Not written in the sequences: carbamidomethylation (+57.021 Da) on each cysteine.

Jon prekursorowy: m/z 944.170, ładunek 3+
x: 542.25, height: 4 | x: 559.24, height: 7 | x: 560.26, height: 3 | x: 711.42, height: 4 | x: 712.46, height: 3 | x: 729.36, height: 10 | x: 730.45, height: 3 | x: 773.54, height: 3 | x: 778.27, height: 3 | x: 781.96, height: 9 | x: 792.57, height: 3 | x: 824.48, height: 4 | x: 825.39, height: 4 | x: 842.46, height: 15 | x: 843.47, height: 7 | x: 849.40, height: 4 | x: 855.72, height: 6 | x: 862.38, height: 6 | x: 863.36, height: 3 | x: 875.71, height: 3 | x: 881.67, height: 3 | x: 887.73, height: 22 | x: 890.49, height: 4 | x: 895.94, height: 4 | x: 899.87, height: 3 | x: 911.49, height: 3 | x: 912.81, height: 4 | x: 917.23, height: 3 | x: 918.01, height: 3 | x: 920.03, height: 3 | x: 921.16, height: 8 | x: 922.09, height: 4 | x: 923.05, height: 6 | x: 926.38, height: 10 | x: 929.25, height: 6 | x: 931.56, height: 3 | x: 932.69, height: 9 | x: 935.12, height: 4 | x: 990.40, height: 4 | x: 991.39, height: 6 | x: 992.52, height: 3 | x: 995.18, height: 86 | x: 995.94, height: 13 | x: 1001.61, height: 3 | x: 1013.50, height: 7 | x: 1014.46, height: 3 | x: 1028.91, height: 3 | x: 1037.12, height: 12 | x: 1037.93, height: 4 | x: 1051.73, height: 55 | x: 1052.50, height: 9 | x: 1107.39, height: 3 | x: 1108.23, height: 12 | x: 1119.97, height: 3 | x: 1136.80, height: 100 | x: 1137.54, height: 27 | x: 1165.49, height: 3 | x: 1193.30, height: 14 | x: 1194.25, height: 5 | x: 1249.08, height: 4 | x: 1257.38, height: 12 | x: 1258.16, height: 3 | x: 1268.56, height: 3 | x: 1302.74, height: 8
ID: GIM[+15.9949]QLGLLNPEQVASLHPNGPLTTWK, probability 90%
Modifications: oxidation on M3
Elemental formula: C127H204N34O37S
Explained intensity: 60%
Bonds covered: 8 of 25
Fragment matches:
542.25,b5-NH3
559.24,b5
560.26,b5 M+1
729.36,b7
730.45,b7 M+1
824.48,b8-H2O
842.46,b8
843.47,b8 M+1
887.73,y24(3+)
995.18,y18(2+)
1013.50,y9
1014.46,y9 M+1
1051.73,y19(2+)
1108.23,y20(2+)
1136.80,y21(2+)
1193.30,y22(2+)
1257.38,y23(2+)

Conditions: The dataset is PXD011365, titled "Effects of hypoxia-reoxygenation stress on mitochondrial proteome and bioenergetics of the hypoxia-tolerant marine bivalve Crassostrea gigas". Species sampled: Magallana gigas. The sample: material: gill mitochondria; extract: phosphoprotein-enriched mitochondrial proteins. Protease for the digest: trypsin. Fragment tolerance: 0.5 m/z.